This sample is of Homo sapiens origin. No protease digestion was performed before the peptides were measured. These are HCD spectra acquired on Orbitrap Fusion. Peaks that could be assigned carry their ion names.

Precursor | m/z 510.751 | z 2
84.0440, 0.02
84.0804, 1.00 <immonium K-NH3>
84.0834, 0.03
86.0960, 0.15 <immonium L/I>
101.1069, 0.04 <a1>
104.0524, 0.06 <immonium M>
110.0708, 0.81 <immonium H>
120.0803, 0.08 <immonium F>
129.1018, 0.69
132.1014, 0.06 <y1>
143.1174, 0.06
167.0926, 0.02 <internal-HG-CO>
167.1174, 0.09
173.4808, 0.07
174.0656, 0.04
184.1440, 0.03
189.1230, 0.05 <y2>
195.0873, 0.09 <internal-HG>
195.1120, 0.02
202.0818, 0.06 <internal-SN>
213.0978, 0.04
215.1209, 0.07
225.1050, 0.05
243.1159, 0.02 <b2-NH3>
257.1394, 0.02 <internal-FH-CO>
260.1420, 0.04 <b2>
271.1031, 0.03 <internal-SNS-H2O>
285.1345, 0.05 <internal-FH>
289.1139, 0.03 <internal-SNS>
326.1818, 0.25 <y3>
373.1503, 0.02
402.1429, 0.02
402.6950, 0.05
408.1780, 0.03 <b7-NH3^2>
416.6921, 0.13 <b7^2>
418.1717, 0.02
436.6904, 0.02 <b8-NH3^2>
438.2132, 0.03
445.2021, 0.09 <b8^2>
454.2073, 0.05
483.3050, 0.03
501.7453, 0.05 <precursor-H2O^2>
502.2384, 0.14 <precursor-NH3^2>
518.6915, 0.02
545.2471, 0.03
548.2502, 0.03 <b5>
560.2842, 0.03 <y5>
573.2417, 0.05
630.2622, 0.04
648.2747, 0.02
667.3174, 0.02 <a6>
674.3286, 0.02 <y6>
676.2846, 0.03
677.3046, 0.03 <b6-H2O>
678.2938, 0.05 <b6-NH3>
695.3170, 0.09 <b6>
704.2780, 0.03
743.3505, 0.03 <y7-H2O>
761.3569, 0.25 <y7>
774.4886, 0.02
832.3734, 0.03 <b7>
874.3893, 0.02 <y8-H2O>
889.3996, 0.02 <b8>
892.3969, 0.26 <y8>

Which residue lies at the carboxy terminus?
L/I, that is, leucine or isoleucine.

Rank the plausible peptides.
  KMSNSFHGI (99%)

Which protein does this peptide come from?
Rho-related BTB domain-containing protein 3 (RHOBTB3, O94955), residues 211 to 219.